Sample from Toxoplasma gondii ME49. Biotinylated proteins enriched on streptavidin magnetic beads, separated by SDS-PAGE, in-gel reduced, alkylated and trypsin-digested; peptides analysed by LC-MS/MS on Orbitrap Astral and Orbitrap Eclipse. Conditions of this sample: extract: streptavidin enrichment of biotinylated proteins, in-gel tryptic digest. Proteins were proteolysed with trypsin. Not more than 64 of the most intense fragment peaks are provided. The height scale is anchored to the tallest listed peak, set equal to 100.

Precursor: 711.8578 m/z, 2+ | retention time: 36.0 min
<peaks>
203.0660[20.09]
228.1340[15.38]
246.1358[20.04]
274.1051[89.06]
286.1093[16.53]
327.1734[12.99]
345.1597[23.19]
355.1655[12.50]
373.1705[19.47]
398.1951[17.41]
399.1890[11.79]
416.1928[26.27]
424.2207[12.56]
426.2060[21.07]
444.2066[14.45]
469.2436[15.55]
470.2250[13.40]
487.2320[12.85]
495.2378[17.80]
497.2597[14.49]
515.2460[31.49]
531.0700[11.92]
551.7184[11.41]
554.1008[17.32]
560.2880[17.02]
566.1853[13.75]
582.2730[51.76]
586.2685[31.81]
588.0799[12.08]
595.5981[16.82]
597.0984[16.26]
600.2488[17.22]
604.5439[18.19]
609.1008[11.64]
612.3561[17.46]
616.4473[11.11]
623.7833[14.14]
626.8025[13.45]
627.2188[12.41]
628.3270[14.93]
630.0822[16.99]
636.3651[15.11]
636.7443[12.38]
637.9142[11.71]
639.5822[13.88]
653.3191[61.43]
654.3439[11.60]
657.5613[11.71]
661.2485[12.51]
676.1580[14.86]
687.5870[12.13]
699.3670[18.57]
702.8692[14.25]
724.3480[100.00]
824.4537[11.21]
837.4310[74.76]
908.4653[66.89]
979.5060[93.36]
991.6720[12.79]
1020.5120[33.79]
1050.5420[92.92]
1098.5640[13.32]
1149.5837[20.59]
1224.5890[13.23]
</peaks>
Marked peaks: b2 (203.0660), b3 (274.1051), b4 (373.1705), b5 (444.2066), y5 (495.2378), b6 (515.2460), y6 (582.2730), b8 (699.3670), y8 (724.3480), y9 (837.4310), y10 (908.4653), y11 (979.5060), y12 (1050.5420)
Leading candidate: SDAVAAALAASSSSSK
Estimated confidence: 99%
Theoretical neutral mass: 1421.6998 Da; Precursor mass error: +0.9 ppm; Bonds covered: 9 of 15; Protein match: Biotin-acetyl-CoA-carboxylase ligase (TGME49_289760, S8F021); Residues: 567-582; Neutral mass: 1421.701 Da; Order not shown by the fragments: S1-D2, S12-K16